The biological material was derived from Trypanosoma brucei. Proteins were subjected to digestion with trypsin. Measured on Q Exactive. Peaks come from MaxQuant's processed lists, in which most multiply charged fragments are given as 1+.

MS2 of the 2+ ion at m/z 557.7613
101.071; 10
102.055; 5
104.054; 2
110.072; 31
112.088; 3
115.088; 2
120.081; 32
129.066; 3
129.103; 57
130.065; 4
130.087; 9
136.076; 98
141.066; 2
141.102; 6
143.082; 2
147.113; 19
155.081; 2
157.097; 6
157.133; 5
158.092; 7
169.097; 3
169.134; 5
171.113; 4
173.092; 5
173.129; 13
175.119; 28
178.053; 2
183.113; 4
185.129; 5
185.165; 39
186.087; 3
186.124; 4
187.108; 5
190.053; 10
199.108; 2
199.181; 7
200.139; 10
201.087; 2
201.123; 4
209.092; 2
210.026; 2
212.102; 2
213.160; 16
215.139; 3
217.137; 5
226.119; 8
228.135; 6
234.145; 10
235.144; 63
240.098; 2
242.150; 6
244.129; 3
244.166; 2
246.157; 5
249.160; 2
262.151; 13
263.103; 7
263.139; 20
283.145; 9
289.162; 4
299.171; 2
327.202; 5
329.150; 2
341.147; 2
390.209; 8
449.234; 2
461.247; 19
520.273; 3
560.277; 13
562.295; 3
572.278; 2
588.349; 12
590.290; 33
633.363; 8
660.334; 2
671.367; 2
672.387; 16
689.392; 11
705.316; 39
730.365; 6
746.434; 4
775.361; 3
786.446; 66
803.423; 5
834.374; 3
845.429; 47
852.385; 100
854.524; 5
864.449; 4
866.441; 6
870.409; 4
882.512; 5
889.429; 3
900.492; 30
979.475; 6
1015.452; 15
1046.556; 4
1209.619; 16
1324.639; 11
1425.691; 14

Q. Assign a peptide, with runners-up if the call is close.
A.
* VYFDEATGGR - confident

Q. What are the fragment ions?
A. Imm-E at 102.055, Imm-R-NH3 at 112.088, Imm-F at 120.081, Imm-Y at 136.076, y1-NH3 at 158.092, y1 at 175.119, a2 at 235.144, b2 at 263.139, y3 at 289.162, y4 at 390.209, y5 at 461.247, y6-H2O at 572.278, y6 at 590.290, y7 at 705.316, y8-H2O at 834.374, y8 at 852.385, y9 at 1015.452